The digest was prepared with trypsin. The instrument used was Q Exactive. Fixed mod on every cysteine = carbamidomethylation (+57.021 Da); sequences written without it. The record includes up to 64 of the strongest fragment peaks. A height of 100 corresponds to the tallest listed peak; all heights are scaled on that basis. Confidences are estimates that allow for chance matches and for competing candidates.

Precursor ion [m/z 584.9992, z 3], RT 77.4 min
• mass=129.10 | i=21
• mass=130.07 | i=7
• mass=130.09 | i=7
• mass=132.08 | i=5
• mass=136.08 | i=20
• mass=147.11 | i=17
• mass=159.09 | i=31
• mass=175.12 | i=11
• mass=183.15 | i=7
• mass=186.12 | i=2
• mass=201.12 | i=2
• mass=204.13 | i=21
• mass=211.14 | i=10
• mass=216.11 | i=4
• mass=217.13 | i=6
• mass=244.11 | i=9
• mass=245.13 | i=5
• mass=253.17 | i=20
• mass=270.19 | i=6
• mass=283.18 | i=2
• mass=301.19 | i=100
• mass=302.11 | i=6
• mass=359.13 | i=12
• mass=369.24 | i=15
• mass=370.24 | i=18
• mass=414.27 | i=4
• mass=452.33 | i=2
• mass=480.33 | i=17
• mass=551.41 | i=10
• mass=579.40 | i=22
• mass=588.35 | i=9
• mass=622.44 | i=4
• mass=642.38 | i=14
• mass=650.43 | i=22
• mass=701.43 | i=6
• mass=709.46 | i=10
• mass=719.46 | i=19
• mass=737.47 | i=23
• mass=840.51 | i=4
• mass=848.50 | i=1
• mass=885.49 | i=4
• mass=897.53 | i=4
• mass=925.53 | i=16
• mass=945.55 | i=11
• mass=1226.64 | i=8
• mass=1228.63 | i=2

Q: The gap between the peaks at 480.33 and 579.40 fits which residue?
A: The match is valine (V): gap 99.07, residue mass 99.07.

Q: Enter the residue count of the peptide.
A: The peptide is 16 residues long.

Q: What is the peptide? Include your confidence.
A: LRPLVASMGWDLLPGK
Confidence: very strong, 99%

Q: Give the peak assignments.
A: 147.11: y1, 204.13: y2, 301.19: y3, 414.27: y4, 642.38: y6, 885.49: y8, 270.19: b2, 480.33: b4, 579.40: b5, 650.43: b6, 737.47: b7, 369.24: b7++, 925.53: b9, 1226.64: b11, 129.10: y1-H2O, 130.09: y1-NH3, 186.12: y2-H2O, 283.18: y3-H2O, 253.17: b2-NH3, 175.12: b3-H2O++, 719.46: b7-H2O, 452.33: a4, 551.41: a5, 622.44: a6, 897.53: a9, 183.15: int(PL-CO), 211.14: int(PL), 216.11: int(GW-CO), 244.11: int(GW), 302.11: int(WD), 359.13: int(GWD), 159.09: W immonium